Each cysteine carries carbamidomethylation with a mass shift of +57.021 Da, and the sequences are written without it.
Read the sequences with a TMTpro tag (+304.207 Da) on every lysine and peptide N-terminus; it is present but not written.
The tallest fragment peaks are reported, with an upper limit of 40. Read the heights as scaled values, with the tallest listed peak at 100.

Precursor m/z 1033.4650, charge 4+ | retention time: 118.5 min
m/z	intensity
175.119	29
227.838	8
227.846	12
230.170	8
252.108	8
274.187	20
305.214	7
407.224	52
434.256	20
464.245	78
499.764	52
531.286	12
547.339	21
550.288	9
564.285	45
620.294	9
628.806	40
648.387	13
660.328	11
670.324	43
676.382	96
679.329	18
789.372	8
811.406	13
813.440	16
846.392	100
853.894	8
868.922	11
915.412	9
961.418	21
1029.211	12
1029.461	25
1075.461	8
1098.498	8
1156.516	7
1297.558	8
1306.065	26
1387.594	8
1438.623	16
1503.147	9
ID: ELEHNAEETYGENDENTDDKNNDGEEQEVR [0.99]
Mods: only the fixed ones | Molecular formula: C155[13C]14H258N44[15N]4O72 | Explained intensity: 91% | Organism: Homo sapiens | Order taken from the database: G11-E12, N13-D14, E15-D18, K20-N21, Q27-E28
Marked peaks:
- 175.119: y1
- 252.108: HN internal
- 274.187: y2
- 305.214: intact tag
- 407.224: b4^2
- 434.256: b1
- 464.245: b5^2
- 499.764: b6^2
- 531.286: y4
- 547.339: b2
- 564.285: b7^2
- 620.294: b8-NH3^2
- 628.806: b8^2
- 648.387: a3
- 660.328: y5
- 670.324: b9-H2O^2
- 676.382: b3
- 679.329: b9^2
- 789.372: y6
- 811.406: y11^2
- 813.440: b4
- 846.392: y7
- 853.894: b12^2
- 868.922: y12^2
- 961.418: y8
- 1029.211: parent-NH3^4
- 1029.461: parent-NH3^4 iso1
- 1075.461: y9
- 1098.498: y16^2
- 1297.558: y20-NH3^2
- 1306.065: y20^2
- 1387.594: y21^2

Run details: Taxon: Homo sapiens. Experimental condition: method: TMTpro 18-plex, Orbitrap HCD MS2. The proteins underwent trypsin digestion. MS/MS fragmentation: HCD.